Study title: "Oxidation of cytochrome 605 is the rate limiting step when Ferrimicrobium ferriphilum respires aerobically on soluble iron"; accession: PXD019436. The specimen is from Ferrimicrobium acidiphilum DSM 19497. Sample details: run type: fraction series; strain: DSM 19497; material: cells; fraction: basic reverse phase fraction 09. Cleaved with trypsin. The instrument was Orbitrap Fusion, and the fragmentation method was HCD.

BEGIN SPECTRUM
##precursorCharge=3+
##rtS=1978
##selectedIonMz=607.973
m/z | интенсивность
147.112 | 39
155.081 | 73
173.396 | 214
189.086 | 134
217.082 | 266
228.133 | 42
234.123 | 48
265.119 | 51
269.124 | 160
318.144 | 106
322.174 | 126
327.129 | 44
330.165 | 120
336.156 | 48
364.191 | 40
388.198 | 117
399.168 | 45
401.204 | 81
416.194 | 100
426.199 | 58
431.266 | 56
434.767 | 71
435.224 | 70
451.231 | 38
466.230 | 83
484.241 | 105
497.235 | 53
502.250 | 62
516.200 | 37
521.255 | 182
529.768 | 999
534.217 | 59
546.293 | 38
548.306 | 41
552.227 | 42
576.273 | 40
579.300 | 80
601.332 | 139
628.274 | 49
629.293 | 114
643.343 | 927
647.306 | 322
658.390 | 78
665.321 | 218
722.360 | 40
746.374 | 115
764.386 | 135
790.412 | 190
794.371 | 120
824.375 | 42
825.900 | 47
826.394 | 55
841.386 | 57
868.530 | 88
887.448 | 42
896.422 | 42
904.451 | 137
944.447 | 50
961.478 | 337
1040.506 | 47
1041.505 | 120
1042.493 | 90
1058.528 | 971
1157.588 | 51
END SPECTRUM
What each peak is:
m/z 147.112: y1 +K
m/z 431.266: y4 +NVA
m/z 546.293: y5 +D
m/z 643.343: y6 +P
m/z 322.174: y6^2
m/z 790.412: y7 +F
m/z 904.451: y8 +N
m/z 961.478: y9 +G
m/z 1058.528: y10 +P
m/z 529.768: y10^2
m/z 1157.588: y11 +V
m/z 579.300: y11^2
m/z 217.082: b2 +SQ(+0.98)
m/z 330.165: b3 +I
m/z 401.204: b4 +A
m/z 502.250: b5 +T
m/z 665.321: b6 +Y
m/z 764.386: b7 +V
m/z 944.447: y9-17
m/z 1040.506: y10-18
m/z 1041.505: y10-17
m/z 521.255: y10-17^2
m/z 484.241: b5-18
m/z 647.306: b6-18
m/z 746.374: b7-18
m/z 189.086: a2
m/z 155.081: int. PG
m/z 265.119: int. TY
m/z 269.124: int. PGN
m/z 318.144: int. ATY-18
m/z 327.129: int. PDN
m/z 336.156: int. ATY
m/z 416.194: int. PGNF
m/z 426.199: int. PDNV
m/z 435.224: int. ATYV
m/z 497.235: int. PDNVA
m/z 628.274: int. PGNFPD
Rank 1: SQ(+0.98)IATYVPGNFPDNVAK
Posterior probability: 98%
Bonds covered: 13 of 16 | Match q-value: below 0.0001 | Protein: Bacterial extracellular solute-binding protein (FEAC_02050, A0A0D8FX36) | Protein positions: 145-161 | Protein's organism: Ferrimicrobium acidiphilum | Precursor neutral mass: 1820.897 Da | Stretches of unproven order: S1-Q2, N14-A16